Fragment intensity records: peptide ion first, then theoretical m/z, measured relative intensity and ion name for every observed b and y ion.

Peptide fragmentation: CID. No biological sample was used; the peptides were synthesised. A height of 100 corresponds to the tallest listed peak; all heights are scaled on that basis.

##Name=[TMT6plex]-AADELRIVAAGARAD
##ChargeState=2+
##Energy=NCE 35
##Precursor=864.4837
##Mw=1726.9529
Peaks
- (301.207 5%) = b1
- (372.244 5%) = b2
- (487.271 55%) = b3
- (556.830 20%) = y11^2
- (616.314 25%) = b4
- (620.367 5%) = b10^2
- (621.352 45%) = y12^2
- (631.316 10%) = y7
- (678.865 10%) = y13^2
- (684.396 10%) = b12^2
- (714.384 5%) = y14^2
- (729.398 5%) = b5
- (730.384 10%) = y8
- (762.446 70%) = b13^2
- (797.965 100%) = b14^2
- (843.468 50%) = y9
- (885.499 10%) = b6
- (998.583 5%) = b7
- (1097.652 5%) = b8
- (1112.653 10%) = y11
- (1168.689 5%) = b9
- (1241.696 15%) = y12

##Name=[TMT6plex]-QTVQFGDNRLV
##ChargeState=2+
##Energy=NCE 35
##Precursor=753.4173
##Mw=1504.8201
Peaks
- (358.229 10%) = b1
- (387.271 2%) = y3
- (459.276 8%) = b2
- (501.314 100%) = y4
- (558.345 13%) = b3
- (574.807 1%) = y10^2
- (616.341 3%) = y5
- (638.336 44%) = b9^2
- (673.363 12%) = y6
- (686.403 31%) = b4
- (694.878 34%) = b10^2
- (820.431 10%) = y7
- (833.472 16%) = b5
- (890.493 4%) = b6
- (948.490 8%) = y8
- (1005.520 96%) = b7
- (1047.558 9%) = y9
- (1119.563 5%) = b8
- (1148.606 18%) = y10

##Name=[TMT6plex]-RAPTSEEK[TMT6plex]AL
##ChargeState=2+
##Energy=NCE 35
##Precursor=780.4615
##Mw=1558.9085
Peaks
- (386.271 29%) = b1
- (457.308 10%) = b2
- (500.767 1%) = b7^2
- (560.397 40%) = y3
- (655.409 3%) = b4
- (679.396 47%) = b8^2
- (689.440 36%) = y4
- (714.914 100%) = b9^2
- (742.441 3%) = b5
- (818.482 4%) = y5
- (871.484 31%) = b6
- (905.514 7%) = y6
- (1000.526 34%) = b7
- (1006.562 3%) = y7
- (1103.615 43%) = y8
- (1174.652 51%) = y9

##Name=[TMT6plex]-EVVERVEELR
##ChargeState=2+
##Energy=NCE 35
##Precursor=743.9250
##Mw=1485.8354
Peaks
- (288.203 54%) = y2
- (359.213 10%) = b1
- (401.233 3%) = y6^2
- (417.246 16%) = y3
- (421.750 3%) = b5^2
- (458.281 9%) = b2
- (535.806 6%) = b7^2
- (546.288 3%) = y4
- (557.350 7%) = b3
- (564.822 37%) = y9^2
- (600.327 7%) = b8^2
- (645.357 11%) = y5
- (656.869 16%) = b9^2
- (686.392 27%) = b4
- (801.458 17%) = y6
- (842.493 6%) = b5
- (930.500 1%) = y7
- (941.562 3%) = b6
- (1029.569 3%) = y8
- (1070.604 29%) = b7
- (1128.637 7%) = y9
- (1199.647 100%) = b8
- (1312.731 20%) = b9

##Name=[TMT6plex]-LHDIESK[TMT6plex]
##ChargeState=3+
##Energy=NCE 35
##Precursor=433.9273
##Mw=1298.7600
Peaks
- (232.158 2%) = y2^2
- (240.660 8%) = b2^2
- (296.679 1%) = y3^2
- (298.174 69%) = b3^2
- (343.254 3%) = b1
- (353.221 4%) = y4^2
- (354.716 74%) = b4^2
- (376.276 19%) = y1
- (410.734 3%) = y5^2
- (419.237 100%) = b5^2
- (462.753 12%) = b6^2
- (463.308 80%) = y2
- (479.264 1%) = y6^2
- (480.313 14%) = b2
- (592.350 81%) = y3
- (595.340 36%) = b3
- (705.434 5%) = y4
- (708.424 6%) = b4

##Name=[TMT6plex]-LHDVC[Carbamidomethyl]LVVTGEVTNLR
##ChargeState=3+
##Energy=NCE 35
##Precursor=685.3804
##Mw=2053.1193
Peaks
- (240.660 1%) = b2^2
- (288.203 5%) = y2
- (298.174 3%) = b3^2
- (343.254 1%) = b1
- (347.708 10%) = b4^2
- (402.246 9%) = y3
- (427.723 48%) = b5^2
- (445.241 4%) = y8^2
- (480.313 4%) = b2
- (484.265 97%) = b6^2
- (494.775 6%) = y9^2
- (503.294 17%) = y4
- (533.799 100%) = b7^2
- (544.309 6%) = y10^2
- (583.334 89%) = b8^2
- (595.340 11%) = b3
- (600.851 5%) = y11^2
- (602.362 16%) = y5
- (633.858 46%) = b9^2
- (662.368 21%) = b10^2
- (694.409 12%) = b4
- (726.890 30%) = b11^2
- (730.401 4%) = y13^2
- (731.405 18%) = y6
- (776.424 22%) = b12^2
- (787.914 2%) = y14^2
- (788.426 59%) = y7
- (826.948 8%) = b13^2
- (854.439 6%) = b5
- (856.443 3%) = y15^2
- (883.969 8%) = b14^2
- (889.474 79%) = y8
- (940.511 8%) = b15^2
- (967.523 9%) = b6
- (988.542 71%) = y9
- (1066.592 7%) = b7
- (1087.611 21%) = y10
- (1165.660 3%) = b8
- (1200.695 3%) = y11

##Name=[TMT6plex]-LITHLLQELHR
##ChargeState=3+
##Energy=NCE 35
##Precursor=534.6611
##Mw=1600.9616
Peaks
- (175.119 8%) = y1
- (312.178 11%) = y2
- (341.685 4%) = y5^2
- (343.254 6%) = b1
- (347.726 100%) = b4^2
- (398.227 7%) = y6^2
- (404.268 97%) = b5^2
- (425.262 19%) = y3
- (454.769 28%) = y7^2
- (456.338 11%) = b2
- (460.810 29%) = b6^2
- (523.299 18%) = y8^2
- (524.839 33%) = b7^2
- (554.305 26%) = y4
- (557.386 32%) = b3
- (589.361 37%) = b8^2
- (645.903 18%) = b9^2
- (682.363 70%) = y5
- (694.445 45%) = b4
- (714.432 9%) = b10^2
- (795.447 70%) = y6
- (807.529 7%) = b5
- (908.531 17%) = y7
- (920.613 4%) = b6
- (1290.798 2%) = b9

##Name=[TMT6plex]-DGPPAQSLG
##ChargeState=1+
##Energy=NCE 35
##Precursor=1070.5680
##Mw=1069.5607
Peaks
- (345.197 12%) = b1
- (402.219 9%) = b2
- (404.214 1%) = y4
- (499.271 16%) = b3
- (572.304 4%) = y6
- (596.324 7%) = b4
- (667.361 42%) = b5
- (669.357 47%) = y7
- (726.378 29%) = y8
- (795.420 100%) = b6
- (882.452 62%) = b7
- (995.536 81%) = b8

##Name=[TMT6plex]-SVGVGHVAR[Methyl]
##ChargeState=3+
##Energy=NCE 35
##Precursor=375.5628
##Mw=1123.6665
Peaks
- (130.589 2%) = y2^2
- (180.124 1%) = y3^2
- (189.135 14%) = y1
- (248.653 32%) = y4^2
- (260.172 33%) = y2
- (277.164 30%) = y5^2
- (317.202 3%) = b1
- (326.698 7%) = y6^2
- (355.209 9%) = y7^2
- (359.240 100%) = y3
- (383.724 19%) = b6^2
- (404.743 2%) = y8^2
- (416.271 3%) = b2
- (433.258 8%) = b7^2
- (468.777 2%) = b8^2
- (473.292 31%) = b3
- (496.299 11%) = y4
- (553.320 16%) = y5
- (572.361 20%) = b4
- (629.382 34%) = b5

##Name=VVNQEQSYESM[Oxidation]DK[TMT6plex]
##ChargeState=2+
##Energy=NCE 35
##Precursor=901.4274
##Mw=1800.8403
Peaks
- (313.187 3%) = b3
- (376.276 28%) = y1
- (441.246 8%) = b4
- (491.303 20%) = y2
- (509.242 1%) = y6^2
- (552.758 5%) = y7^2
- (570.288 22%) = b5
- (616.787 5%) = y8^2
- (638.338 22%) = y3
- (681.308 15%) = y9^2
- (698.347 22%) = b6
- (725.370 88%) = y4
- (745.338 19%) = y10^2
- (785.379 25%) = b7
- (802.359 100%) = y11^2
- (851.893 8%) = y12^2
- (854.413 96%) = y5
- (948.442 16%) = b8
- (1017.476 50%) = y6
- (1077.485 22%) = b9
- (1104.508 90%) = y7
- (1164.517 5%) = b10
- (1232.567 44%) = y8
- (1311.552 5%) = b11
- (1361.609 19%) = y9
- (1426.579 8%) = b12
- (1489.668 2%) = y10

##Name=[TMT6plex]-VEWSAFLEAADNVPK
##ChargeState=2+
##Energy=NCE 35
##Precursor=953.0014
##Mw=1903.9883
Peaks
- (329.239 10%) = b1
- (343.234 20%) = y3
- (457.277 20%) = y4
- (458.281 30%) = b2
- (572.304 10%) = y5
- (587.809 10%) = y11^2
- (643.341 30%) = y6
- (644.361 30%) = b3
- (714.378 30%) = y7
- (724.364 20%) = y13^2
- (731.393 40%) = b4
- (788.886 20%) = y14^2
- (802.430 100%) = b5
- (843.421 30%) = y8
- (1062.582 60%) = b7
- (1103.573 10%) = y10
- (1174.610 10%) = y11
- (1191.625 70%) = b8
- (1261.642 20%) = y12
- (1262.662 40%) = b9
- (1333.699 30%) = b10
- (1447.722 10%) = y13
- (1448.726 50%) = b11
- (1562.769 30%) = b12
- (1661.837 60%) = b13

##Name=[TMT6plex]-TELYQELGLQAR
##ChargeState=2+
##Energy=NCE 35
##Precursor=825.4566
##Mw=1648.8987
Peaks
- (246.156 2%) = y2
- (331.218 25%) = b1
- (374.215 10%) = y3
- (460.260 77%) = b2
- (487.299 3%) = y4
- (544.320 39%) = y5
- (573.345 60%) = b3
- (657.404 95%) = y6
- (660.351 5%) = y11^2
- (736.408 53%) = b4
- (786.447 36%) = y7
- (864.466 53%) = b5
- (914.505 45%) = y8
- (993.509 100%) = b6
- (1077.569 100%) = y9
- (1106.593 50%) = b7
- (1163.615 42%) = b8
- (1190.653 77%) = y10
- (1276.699 28%) = b9
- (1319.695 28%) = y11
- (1404.757 10%) = b10
- (1475.794 22%) = b11

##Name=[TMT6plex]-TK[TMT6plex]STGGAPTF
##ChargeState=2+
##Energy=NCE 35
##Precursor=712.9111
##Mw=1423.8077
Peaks
- (267.134 6%) = y2
- (331.218 2%) = b1
- (364.187 30%) = y3
- (435.224 2%) = y4
- (467.292 6%) = b5^2
- (495.803 43%) = b6^2
- (531.321 84%) = b7^2
- (579.848 23%) = b8^2
- (630.372 66%) = b9^2
- (650.314 2%) = y7
- (688.476 5%) = b2
- (737.346 1%) = y8
- (775.508 4%) = b3
- (876.555 5%) = b4
- (933.577 5%) = b5
- (990.598 15%) = b6
- (1061.635 100%) = b7
- (1094.604 4%) = y9